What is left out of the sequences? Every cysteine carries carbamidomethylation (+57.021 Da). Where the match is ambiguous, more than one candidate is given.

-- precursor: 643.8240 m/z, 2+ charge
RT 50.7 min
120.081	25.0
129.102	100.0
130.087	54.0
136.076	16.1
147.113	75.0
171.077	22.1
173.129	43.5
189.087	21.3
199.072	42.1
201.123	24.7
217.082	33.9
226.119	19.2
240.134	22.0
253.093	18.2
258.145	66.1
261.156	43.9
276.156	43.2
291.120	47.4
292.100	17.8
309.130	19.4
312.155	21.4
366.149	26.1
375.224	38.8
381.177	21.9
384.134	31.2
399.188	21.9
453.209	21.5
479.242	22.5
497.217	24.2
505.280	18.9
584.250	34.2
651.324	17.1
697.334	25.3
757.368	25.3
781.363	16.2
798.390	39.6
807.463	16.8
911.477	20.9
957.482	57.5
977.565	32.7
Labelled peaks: 147.113 [y1], 261.156 [y2], 505.280 [y4], 757.368 [y6], 957.482 [y8], 479.242 [y8(2+)], 217.082 [b2], 129.102 [y1-H2O], 130.087 [y1-NH3], 199.072 [b2-H2O], 312.155 [b3-H2O], 399.188 [b4-H2O], 189.087 [a2], 384.134 [int DHM], 453.209 [int SIDH], 497.217 [int IDHM]
Sequence: ESISIDHMINK
Match probability: 0.99
Modified residues: none; Elemental formula: C54H91N15O19S; Cleavages seen: 6 of 10; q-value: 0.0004; Order not fixed by the main ion series: E1-S2, S4-I5, D6-H7, M8-I9

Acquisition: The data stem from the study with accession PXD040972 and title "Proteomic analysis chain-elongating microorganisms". Cell pellets lysed by bead beating in TEAB/NaDOC/B-PER, TCA precipitation, reduction, alkylation, trypsin digestion, HLB SPE; nanoLC C18 (EASY-nLC 1200) with Q Exactive Plus Orbitrap, DDA top 10, label-free quantification. Proteolysis was carried out with trypsin. Note that fragmentation was by HCD.